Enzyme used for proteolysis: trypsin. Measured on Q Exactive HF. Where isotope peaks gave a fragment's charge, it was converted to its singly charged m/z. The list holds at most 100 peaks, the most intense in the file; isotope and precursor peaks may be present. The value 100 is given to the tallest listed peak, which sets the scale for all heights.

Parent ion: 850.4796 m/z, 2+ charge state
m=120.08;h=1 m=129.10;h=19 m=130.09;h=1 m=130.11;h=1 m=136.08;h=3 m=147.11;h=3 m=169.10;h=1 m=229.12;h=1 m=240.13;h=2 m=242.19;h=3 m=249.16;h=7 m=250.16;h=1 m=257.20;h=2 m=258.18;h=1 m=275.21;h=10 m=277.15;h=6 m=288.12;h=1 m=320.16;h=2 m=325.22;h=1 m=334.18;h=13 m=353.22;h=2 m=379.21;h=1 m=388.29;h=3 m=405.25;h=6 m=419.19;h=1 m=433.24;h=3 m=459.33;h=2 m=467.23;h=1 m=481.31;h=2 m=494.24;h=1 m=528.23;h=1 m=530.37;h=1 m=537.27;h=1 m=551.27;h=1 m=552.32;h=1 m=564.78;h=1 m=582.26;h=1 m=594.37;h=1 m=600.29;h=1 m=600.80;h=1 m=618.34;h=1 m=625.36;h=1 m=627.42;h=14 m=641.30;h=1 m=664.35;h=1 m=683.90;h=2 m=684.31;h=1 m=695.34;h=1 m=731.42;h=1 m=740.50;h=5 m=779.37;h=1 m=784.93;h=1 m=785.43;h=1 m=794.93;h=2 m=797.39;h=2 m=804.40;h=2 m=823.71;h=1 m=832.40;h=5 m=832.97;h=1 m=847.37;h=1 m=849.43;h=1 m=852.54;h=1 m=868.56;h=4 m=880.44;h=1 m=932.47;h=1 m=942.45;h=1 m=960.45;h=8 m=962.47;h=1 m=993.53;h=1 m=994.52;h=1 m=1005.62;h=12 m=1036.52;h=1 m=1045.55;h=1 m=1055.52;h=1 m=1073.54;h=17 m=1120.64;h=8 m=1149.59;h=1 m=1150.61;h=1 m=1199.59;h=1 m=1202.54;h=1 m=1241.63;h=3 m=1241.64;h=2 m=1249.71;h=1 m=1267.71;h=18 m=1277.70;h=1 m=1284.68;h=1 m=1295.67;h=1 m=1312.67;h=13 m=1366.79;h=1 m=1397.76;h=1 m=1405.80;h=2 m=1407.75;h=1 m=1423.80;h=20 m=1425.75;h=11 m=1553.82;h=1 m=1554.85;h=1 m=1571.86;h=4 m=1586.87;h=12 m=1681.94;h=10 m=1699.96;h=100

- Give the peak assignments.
  147.11	y1 +K
275.21	y2 +K
388.29	y3 +L
459.33	y4 +A
627.42	y6 +PA
740.50	y7 +L
868.56	y8 +Q
1005.62	y9 +H
1120.64	y10 +D
1267.71	y11 +F
1366.79	y12 +V
683.90	y12²⁺
1423.80	y13 +G
1586.87	y14 +Y
277.15	b2 +IY
334.18	b3 +G
433.24	b4 +V
695.34	b6 +FD
832.40	b7 +H
960.45	b8 +Q
1073.54	b9 +L
537.27	b9²⁺
1241.63	b11 +PA
1312.67	b12 +A
1425.75	b13 +L
129.10	y1-H2O
130.09	y1-NH3
257.20	y2-H2O
258.18	y2-NH3
1249.71	y11-H2O
1405.80	y13-H2O
784.93	y14-H2O²⁺
785.43	y14-NH3²⁺
942.45	b8-H2O
1407.75	b13-H2O
249.16	a2
405.25	a4
804.40	a7
1284.68	a12
1397.76	a13
1699.96	parent
169.10	int(PA)
240.13	int(PAA)
242.19	int(LK)
320.16	int(YGV)
353.22	int(LPAA)
379.21	int(HQL)
419.19	int(GVFD)
467.23	int(YGVF)
481.31	int(PAALK)
494.24	int(DHQL)
120.08	immonium F
136.08	immonium Y
130.11	y1-H2O M+1
250.16	a2 M+1

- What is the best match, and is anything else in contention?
  IYGVFDHQLPAALKK (very strong, 99%)